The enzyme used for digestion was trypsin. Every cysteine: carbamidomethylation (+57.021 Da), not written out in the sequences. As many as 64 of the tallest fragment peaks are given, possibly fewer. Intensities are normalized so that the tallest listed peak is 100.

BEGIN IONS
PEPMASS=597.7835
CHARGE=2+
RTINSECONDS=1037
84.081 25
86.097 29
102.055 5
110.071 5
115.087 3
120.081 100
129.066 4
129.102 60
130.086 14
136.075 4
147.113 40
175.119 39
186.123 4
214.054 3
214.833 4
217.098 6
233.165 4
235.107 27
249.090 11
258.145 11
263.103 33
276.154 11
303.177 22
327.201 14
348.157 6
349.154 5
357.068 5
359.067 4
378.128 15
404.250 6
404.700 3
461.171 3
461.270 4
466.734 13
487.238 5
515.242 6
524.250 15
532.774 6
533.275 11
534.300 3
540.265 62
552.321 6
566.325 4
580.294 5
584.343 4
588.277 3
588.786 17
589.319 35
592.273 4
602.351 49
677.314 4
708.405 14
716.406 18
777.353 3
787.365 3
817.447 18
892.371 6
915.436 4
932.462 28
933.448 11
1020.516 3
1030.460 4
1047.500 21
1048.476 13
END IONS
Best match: FDDTNPTKEK, 99%
Calculated mass: 1193.5564 Da | Precursor error: -3.3 ppm | Backbone bonds with an ion: 8 of 9 | Observed mass: 1193.552 Da | Residues the ladder does not order: P6-T7
Fragment assignments: K-NH3 immonium (84.08), E immonium (102.06), F immonium (120.08), y1-H2O (129.10), y1-NH3 (130.09), y1 (147.11), a2 (235.11), y2-H2O (258.15), b2 (263.10), y2 (276.15), internal-PTK (327.20), b3 (378.13), y3 (404.25), b4-H2O (461.17), y8(2+) (466.73), y9-H2O(2+) (515.24), y9(2+) (524.25), y5-H2O (584.34), p-H2O(2+) (588.79), y5 (602.35), y6 (716.41), y7 (817.45), y8-NH3 (915.44), y8 (932.46), b9-H2O (1030.46), y9 (1047.50), b9 (1048.48)